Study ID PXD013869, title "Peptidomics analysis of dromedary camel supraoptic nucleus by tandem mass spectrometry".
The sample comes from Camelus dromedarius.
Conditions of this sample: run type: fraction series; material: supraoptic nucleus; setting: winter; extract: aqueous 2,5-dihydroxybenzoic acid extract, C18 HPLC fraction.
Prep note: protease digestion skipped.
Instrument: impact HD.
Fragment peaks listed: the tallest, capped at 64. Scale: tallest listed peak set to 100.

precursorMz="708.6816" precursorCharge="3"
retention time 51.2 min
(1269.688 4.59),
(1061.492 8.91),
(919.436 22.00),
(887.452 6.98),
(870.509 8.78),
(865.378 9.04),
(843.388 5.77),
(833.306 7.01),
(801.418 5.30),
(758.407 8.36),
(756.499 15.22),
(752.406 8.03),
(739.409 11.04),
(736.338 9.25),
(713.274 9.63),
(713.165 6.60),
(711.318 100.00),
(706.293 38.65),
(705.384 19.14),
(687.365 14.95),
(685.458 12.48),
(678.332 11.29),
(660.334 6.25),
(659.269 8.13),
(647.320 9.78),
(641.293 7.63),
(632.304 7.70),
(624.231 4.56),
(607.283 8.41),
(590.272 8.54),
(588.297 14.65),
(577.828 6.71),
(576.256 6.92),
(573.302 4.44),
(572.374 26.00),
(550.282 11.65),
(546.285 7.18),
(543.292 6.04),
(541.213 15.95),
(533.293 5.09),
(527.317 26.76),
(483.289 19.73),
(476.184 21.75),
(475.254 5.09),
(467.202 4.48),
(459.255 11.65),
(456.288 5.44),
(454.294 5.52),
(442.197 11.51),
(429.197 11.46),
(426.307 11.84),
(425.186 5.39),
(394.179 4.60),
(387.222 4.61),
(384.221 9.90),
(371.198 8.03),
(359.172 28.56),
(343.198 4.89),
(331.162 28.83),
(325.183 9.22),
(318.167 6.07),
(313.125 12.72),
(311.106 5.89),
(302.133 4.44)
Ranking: {"PNFTFEEPKFEAVEKPQS": 0.99}
Error: +0.9 ppm
Explained intensity: 22%
Protein match: ATP synthase peripheral stalk subunit F6, mitochondrial (Cadr_000001018, A0A5N4EK76)
Protein positions: 175-192
Species: Camelus dromedarius
Precursor neutral mass: 2123.023 Da
Order not fixed by the main ion series: P1-F3, T4-F5, P8-F10, P16-S18
Assigned peaks:
mz,ion
331.162,y3
359.172,b3
371.198,y7-NH3++
429.197,EAVE internal
459.255,y4
573.302,y10-NH3++
588.297,y5
590.272,b5-NH3
607.283,b5
687.365,y6
736.338,b6
758.407,y7
865.378,b7
887.452,y8